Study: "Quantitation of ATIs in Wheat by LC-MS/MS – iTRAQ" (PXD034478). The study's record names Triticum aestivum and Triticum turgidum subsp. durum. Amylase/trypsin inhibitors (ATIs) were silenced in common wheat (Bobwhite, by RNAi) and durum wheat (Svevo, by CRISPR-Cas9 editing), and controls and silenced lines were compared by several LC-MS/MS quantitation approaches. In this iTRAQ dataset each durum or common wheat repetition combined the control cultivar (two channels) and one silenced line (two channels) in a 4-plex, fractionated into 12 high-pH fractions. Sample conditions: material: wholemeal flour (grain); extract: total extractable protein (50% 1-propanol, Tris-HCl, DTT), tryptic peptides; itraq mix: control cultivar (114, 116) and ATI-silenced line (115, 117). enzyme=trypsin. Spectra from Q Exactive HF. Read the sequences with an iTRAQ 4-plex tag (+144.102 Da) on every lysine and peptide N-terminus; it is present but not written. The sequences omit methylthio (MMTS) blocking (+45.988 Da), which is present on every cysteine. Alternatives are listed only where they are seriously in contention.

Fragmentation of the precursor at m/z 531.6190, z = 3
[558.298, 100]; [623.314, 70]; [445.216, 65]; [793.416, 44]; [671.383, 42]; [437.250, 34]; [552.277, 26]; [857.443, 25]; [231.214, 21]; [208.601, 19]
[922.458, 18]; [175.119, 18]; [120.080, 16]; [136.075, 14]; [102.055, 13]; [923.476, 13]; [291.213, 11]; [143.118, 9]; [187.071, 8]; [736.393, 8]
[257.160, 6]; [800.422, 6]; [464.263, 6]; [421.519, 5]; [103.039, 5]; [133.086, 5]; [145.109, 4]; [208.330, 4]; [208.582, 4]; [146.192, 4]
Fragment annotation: 175.119 = y1 +R, 437.250 = y3 +YV, 552.277 = y4 +D, 623.314 = y5 +A, 736.393 = y6 +I, 793.416 = y7 +G, 922.458 = y8 +E, 445.216 = b4, 558.298 = b5 +L, 671.383 = b6 +I, 800.422 = b7 +E, 857.443 = b8 +G, 257.160 = y2-NH3, 187.071 = internal EG, 102.055 = immonium E, 136.075 = immonium Y, 145.109 = intact tag
Candidate sequences:
* AN[Deamidated]GGLIEGIADYVR (confidence 95%)
Modifications: deamidation on N2
Elemental formula: C67[13C]3H113N18[15N]O23
Monoisotopic mass: 1591.8328 Da
Bonds covered: 9 of 13
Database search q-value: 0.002
Residues the ladder does not order: A1-G4, Y12-V13